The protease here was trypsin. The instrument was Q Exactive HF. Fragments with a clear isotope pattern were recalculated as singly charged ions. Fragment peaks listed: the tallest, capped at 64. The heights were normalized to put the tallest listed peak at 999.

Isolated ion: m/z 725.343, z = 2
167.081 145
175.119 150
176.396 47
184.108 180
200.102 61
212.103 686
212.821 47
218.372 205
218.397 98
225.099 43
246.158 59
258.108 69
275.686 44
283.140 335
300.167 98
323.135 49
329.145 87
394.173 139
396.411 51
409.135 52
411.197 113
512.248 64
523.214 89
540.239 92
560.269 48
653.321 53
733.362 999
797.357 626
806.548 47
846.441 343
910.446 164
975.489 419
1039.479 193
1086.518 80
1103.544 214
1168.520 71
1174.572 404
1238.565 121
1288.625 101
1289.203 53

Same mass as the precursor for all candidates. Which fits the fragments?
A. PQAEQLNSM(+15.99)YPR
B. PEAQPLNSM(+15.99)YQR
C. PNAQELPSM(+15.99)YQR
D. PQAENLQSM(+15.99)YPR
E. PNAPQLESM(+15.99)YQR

C fits best. Matches among the b and y ions: 1 for A, 1 for B, 10 for C, 5 for D and 4 for E.

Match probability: 98%
Peak assignments: 175.119 y_1, 184.108 a_2, 200.102 internal-AQ, 212.103 b_2, 258.108 internal-QE, 283.140 b_3, 329.145 internal-AQE, 394.173 b_4-NH3, 411.197 b_4, 512.248 a_5, 523.214 b_5-NH3, 540.239 b_5, 653.321 b_6, 733.362 b_7-NH3, 797.357 y_6, 846.441 y_7-CH4SO, 910.446 y_7, 975.489 y_8-CH4SO, 1039.479 y_8, 1103.544 y_9-CH4SO, 1238.565 y_10, 1288.625 y_11-CH4SO